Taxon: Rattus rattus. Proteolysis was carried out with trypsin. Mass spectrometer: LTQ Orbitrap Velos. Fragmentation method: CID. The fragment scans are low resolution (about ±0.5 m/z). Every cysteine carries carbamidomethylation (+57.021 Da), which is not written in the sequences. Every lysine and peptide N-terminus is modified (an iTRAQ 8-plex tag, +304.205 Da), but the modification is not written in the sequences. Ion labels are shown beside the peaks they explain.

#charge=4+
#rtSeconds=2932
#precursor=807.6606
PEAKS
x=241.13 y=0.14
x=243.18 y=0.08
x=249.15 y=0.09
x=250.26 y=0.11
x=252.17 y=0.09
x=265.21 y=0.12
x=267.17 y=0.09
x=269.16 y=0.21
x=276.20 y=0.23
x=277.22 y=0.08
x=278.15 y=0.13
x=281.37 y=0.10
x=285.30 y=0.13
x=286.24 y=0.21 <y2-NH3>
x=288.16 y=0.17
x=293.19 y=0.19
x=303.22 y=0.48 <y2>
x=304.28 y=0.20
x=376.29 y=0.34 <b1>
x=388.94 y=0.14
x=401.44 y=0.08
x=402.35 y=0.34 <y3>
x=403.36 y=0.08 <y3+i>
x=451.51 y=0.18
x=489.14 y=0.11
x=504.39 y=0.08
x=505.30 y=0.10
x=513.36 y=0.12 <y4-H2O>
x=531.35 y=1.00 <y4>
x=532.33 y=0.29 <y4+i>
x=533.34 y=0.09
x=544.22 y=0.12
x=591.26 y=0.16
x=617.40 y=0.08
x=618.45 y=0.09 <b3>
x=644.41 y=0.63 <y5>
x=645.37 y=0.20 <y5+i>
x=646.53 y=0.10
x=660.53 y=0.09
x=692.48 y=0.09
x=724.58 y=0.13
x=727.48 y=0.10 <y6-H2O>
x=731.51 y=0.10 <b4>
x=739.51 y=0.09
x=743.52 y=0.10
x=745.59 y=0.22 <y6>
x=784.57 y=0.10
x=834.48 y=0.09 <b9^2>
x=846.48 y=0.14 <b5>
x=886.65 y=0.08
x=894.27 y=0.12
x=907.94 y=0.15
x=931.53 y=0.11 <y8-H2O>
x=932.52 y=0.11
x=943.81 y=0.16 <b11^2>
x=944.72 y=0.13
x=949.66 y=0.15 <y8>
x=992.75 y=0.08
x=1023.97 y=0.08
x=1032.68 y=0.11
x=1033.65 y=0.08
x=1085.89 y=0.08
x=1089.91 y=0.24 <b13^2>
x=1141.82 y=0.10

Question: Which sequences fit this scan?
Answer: {"AIEIDNKCDFAYETM[Oxidation]GTIEVQR": "high"}

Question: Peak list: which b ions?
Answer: b1, b3, b4, b5, b9, b11 and b13.

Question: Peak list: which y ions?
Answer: y2, y3, y4, y5, y6 and y8.

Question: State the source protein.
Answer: Mitochondrial import receptor subunit TOM70 (Tomm70, Q75Q39, Rattus norvegicus), residues 539 to 560.

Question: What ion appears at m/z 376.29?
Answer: Ion b1 is the peak at m/z 376.29: the first residue (A), charge 1+.